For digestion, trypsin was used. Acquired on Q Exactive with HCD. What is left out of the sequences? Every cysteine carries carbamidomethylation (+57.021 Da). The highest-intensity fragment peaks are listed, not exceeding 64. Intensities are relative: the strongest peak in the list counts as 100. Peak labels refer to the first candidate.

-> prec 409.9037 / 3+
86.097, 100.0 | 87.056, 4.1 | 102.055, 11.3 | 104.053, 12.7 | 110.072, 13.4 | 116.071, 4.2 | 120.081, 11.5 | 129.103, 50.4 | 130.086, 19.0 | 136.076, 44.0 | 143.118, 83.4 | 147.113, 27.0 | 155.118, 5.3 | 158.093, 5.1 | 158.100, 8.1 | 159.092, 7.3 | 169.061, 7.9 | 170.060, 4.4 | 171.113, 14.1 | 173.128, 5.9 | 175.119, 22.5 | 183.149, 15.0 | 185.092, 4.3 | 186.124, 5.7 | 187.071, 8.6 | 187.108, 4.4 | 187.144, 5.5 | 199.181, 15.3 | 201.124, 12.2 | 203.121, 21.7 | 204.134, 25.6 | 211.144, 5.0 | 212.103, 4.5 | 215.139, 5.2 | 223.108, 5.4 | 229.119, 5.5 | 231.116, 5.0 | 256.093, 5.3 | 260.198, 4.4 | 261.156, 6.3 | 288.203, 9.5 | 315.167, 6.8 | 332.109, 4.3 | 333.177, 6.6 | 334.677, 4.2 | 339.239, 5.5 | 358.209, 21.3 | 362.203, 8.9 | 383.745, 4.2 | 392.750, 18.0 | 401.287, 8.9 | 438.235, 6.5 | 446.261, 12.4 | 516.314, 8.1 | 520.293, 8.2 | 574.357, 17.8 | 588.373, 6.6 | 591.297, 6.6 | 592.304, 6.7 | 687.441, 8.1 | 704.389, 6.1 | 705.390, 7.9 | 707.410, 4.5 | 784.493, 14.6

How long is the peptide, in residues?
A total of 12 residues.

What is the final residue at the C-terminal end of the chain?
Lysine (K).

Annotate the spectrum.
m/z 147.113: y_1
m/z 204.134: y_2
m/z 333.177: y_3
m/z 446.261: y_4
m/z 574.357: y_5
m/z 687.441: y_6
m/z 784.493: y_7
m/z 392.750: y_7++
m/z 171.113: b_2
m/z 129.103: y_1-H2O
m/z 130.086: y_1-NH3
m/z 186.124: y_2-H2O
m/z 187.108: y_2-NH3
m/z 315.167: y_3-H2O
m/z 383.745: y_7-H2O++
m/z 520.293: y_10-H2O++
m/z 143.118: a_2
m/z 169.061: internal EG-H2O
m/z 183.149: internal PI-CO
m/z 185.092: internal SP
m/z 187.071: internal EG
m/z 201.124: internal VE-CO
m/z 211.144: internal PI
m/z 229.119: internal VE
m/z 339.239: internal PIK
m/z 86.097: L/I immonium
m/z 102.055: E immonium

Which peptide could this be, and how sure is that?
AVEGSPIKLEGK
Confidence in the match: near certain
Also possible: -

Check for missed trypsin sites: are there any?
missed=1; after K8.

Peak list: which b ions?
b2.

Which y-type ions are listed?
y1, y2, y3, y4, y5, y6 and y7.